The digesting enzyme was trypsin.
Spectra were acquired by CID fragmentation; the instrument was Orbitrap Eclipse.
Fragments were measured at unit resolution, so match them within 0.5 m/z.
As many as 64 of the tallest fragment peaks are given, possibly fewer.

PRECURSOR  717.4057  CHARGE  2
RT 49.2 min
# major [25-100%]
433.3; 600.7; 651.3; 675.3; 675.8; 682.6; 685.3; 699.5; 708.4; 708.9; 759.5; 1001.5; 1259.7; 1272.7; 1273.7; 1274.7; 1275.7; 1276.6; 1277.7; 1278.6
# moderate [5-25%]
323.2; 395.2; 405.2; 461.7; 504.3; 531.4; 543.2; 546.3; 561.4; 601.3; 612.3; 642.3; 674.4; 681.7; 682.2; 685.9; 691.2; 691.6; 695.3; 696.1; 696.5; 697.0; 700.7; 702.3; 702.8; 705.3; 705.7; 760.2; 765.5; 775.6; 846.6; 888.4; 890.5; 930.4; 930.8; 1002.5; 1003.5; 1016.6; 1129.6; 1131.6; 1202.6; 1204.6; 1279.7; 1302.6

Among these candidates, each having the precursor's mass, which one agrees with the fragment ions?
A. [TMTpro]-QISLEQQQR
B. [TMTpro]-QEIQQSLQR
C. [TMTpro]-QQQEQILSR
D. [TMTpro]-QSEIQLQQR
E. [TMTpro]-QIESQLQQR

Option E: [TMTpro]-QIESQLQQR.

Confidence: 0.99
Interpreted peaks: 708.4 [prec-H2O++]; 1001.5 [y8+]; 433.3 [b1+]; 1259.7 [b8+]; 759.5 [y6+]; 675.3 [b3+]; 1003.5 [b6+]; 546.3 [b2+]; 890.5 [b5+]; 888.4 [y7+]; 1131.6 [b7+]; 1002.5 [y8+ 13C]; 405.2 [a1+]